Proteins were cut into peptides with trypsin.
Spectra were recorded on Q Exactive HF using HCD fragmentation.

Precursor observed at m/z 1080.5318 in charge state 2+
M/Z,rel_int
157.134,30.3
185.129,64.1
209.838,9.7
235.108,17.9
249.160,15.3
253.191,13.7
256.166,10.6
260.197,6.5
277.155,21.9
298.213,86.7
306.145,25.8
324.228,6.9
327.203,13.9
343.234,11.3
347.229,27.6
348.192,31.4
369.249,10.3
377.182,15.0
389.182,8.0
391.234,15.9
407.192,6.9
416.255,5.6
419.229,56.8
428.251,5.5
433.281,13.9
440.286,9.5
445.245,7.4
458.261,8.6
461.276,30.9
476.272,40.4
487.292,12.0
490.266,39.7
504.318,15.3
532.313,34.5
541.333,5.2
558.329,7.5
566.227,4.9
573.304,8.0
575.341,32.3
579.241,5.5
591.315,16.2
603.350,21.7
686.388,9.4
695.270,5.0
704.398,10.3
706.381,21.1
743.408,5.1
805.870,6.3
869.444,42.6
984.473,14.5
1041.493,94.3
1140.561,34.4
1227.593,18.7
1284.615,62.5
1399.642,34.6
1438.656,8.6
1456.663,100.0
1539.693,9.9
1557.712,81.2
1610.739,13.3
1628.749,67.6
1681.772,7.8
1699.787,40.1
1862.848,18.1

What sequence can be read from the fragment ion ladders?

For precursor m/z 1080.5318 and charge 2+: neutral mass 2159.049 Da.

y series, reading in from the C-terminus, initial value water plus a proton (19.018):
y2 260.197: +241.179 = tentatively K + L/I, order unknown
y3 347.229: +87.032 = S
y4 476.272: +129.043 = E
y5 575.341: +99.069 = V
y6 706.381: +131.040 = M
y7 869.444: +163.063 = Y
y8 984.473: +115.029 = D
y9 1041.493: +57.020 = G
y10 1140.561: +99.068 = V
y11 1227.593: +87.032 = S
y12 1284.615: +57.022 = G
y13 1399.642: +115.027 = perhaps D
y14 1456.663: +57.021 = G
y15 1557.712: +101.049 = T
y16 1628.749: +71.037 = A
y17 1699.787: +71.038 = A
y18 1862.848: +163.061 = Y
End of the y ladder to MH+: 297.21 = residues left unassigned

Reading the b ions from the N-terminus, with a proton (1.007) as the start:
b2 185.129: +184.122 = tentatively A + L/I, order unknown
b3 298.213: +113.084 = L/I
b4 461.276: +163.063 = Y
b5 532.313: +71.037 = A
b6 603.350: +71.037 = A
b7 704.398: +101.048 = T

Reading, N- to C-terminus: (184.122 Da)LYAATG(115.027 Da)GSVGDYMVES(241.179 Da) (unresolved stretches are given as masses). Leu and Ile weigh the same, so both are written L.

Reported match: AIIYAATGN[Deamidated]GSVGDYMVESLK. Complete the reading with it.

AI accounts for the 184.122 gap (calc. 184.121).
N[Deamidated] accounts for the 115.027 gap (calc. 115.027).
LK accounts for the 241.179 gap (calc. 241.179).
Calculated mass 2159.046 Da; observed 2159.049 Da.

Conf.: 99%
Annotation:
260.197 y2
347.229 y3
476.272 y4
575.341 y5
706.381 y6
869.444 y7
984.473 y8
1041.493 y9
1140.561 y10
1227.593 y11
1284.615 y12
1399.642 y13
1456.663 y14
1557.712 y15
1628.749 y16
1699.787 y17
1862.848 y18
185.129 b2
298.213 b3
461.276 b4
532.313 b5
603.350 b6
704.398 b7
458.261 y4-H2O
1438.656 y14-H2O
1539.693 y15-H2O
1610.739 y16-H2O
805.870 y16-H2O^2
1681.772 y17-H2O
686.388 b7-H2O
743.408 b8-H2O
157.134 a2
433.281 a4
504.318 a5
235.108 int YA
249.160 int IY-CO
277.155 int IY
306.145 int YAA
348.192 int IYA
407.192 int YAAT
419.229 int IYAA